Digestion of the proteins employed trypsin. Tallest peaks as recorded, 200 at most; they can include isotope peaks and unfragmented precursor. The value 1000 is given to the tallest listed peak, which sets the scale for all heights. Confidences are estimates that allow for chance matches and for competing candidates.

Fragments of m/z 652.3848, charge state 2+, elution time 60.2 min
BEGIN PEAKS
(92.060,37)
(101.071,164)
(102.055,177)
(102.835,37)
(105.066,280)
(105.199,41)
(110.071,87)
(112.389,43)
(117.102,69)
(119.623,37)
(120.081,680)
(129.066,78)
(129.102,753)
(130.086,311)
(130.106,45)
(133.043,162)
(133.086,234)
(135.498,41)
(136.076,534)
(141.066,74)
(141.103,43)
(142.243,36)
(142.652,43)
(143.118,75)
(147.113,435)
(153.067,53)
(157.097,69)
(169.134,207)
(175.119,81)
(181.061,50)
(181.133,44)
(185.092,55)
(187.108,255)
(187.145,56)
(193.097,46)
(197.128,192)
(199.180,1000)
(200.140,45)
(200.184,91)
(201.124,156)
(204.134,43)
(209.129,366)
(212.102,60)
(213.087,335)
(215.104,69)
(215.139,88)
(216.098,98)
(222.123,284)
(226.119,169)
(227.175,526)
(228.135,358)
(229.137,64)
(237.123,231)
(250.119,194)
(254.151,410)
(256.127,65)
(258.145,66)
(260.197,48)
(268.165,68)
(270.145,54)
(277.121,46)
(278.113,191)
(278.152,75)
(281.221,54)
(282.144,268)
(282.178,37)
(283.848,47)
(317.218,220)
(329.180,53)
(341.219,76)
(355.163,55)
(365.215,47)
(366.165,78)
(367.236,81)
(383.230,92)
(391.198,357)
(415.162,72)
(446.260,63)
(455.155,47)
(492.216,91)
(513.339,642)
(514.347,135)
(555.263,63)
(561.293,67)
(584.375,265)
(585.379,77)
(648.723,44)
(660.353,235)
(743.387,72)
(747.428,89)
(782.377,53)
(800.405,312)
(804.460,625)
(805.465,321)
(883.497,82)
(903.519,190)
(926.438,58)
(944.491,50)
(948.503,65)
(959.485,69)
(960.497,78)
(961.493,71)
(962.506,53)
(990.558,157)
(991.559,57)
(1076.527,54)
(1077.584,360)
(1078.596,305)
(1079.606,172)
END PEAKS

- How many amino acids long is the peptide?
  Length: 13 residues.

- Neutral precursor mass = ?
  1302.755 Da. Working: subtract the proton mass 1.00728 from the m/z, then multiply by 2.

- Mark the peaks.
  129.102 y1-H2O, 130.086 y1-NH3, 130.106 y1-H2O isotope, 136.076 immonium Y, 147.113 y1, 199.180 a2, 200.184 a2 isotope, 227.175 b2, 254.151 int(PVG), 260.197 y2, 268.165 int(APV), 317.218 y3, 367.236 int(PVGL), 383.230 b4-H2O, 391.198 int(VGYA), 513.339 y5, 514.347 y5 isotope, 584.375 y6, 585.379 y6 isotope, 747.428 y7, 804.460 y8, 805.465 y8 isotope, 903.519 y9, 990.558 y10, 991.559 y10 isotope, 1077.584 y11, 1078.596 y11 isotope, 1079.606 y11 2nd isotope

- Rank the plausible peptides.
  LLSSVGYAPVGLK 99%

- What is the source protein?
  DNA-directed RNA polymerase subunit alpha (rpoA, P56001, Helicobacter pylori), residues 48 to 60.

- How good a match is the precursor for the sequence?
  A theoretical m/z of 652.3846 puts the error at +0.2 ppm.

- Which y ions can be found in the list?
  y1, y2, y3, y5, y6, y7, y8, y9, y10 and y11.